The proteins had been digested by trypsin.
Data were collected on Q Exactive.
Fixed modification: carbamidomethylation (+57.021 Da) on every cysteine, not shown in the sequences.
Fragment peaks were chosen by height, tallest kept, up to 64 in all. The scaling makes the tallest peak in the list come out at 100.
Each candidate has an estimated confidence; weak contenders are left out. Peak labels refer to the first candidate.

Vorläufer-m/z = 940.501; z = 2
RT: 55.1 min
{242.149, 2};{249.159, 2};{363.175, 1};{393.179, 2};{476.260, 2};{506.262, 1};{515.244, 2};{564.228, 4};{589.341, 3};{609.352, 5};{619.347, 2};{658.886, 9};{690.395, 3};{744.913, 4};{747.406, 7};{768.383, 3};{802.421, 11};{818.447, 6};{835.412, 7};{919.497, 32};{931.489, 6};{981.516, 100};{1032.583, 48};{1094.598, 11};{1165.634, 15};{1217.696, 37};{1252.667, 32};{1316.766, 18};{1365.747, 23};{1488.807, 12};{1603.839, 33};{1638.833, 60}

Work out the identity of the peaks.
y3 +MDK at 393.179; y4 +I at 506.262; y5 +L at 619.347; y6 +Q at 747.406; y8 +PH at 981.516; y9 +I at 1094.598; y10 +A at 1165.634; y11 +S at 1252.667; y12 +L at 1365.747; y15 +SGE at 1638.833; b2 +IQ at 242.149; b5 +SGE at 515.244; b8-H2O at 768.383; precursor-H2O++ at 931.489; int PHQ at 363.175; int IPHQ at 476.260; int PHQLI at 589.341

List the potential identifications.
IQSGELSAIPHQLIMDK 0.99

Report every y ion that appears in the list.
y3, y4, y5, y6, y8, y9, y10, y11, y12 and y15.

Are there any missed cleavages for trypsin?
It has none.

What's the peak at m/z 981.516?
It is y8 at m/z 981.516: the last 8 residues (PHQLIMDK), charge 1+.

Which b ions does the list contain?
b2 and b5.